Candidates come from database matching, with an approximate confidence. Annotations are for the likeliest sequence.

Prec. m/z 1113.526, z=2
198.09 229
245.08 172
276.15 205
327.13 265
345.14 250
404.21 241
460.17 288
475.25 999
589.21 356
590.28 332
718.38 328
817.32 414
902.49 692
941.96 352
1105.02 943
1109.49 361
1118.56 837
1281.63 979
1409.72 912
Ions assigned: y2 +EK at 276.15; y3 +Q at 404.21; y4 +A at 475.25; y5 +D at 590.28; y6 +K at 718.38; y8 +AL at 902.49; y10 +SE at 1118.56; y11 +Y at 1281.63; y12 +K at 1409.72; b3 +(cam)-GTE at 345.14; b4 +D at 460.17; b5 +E at 589.21; b7 +LD at 817.32; b2-H2O at 198.09; b3-H2O at 327.13; parent-NH3²⁺ at 1105.02; int(ED) at 245.08
Interpretation: (cam)-GTEDELDKYSEALKDAQEK (75%)
Precursor neutral mass: 2225.037 Da

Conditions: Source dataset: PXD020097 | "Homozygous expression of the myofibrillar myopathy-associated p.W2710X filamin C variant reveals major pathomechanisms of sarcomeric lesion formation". Source species: Mus musculus. Recorded for this sample: material: soleus muscle fiber sarcoplasm, laser-microdissected; extract: tryptic digest. Digestion: trypsin. Which instrument? Q Exactive.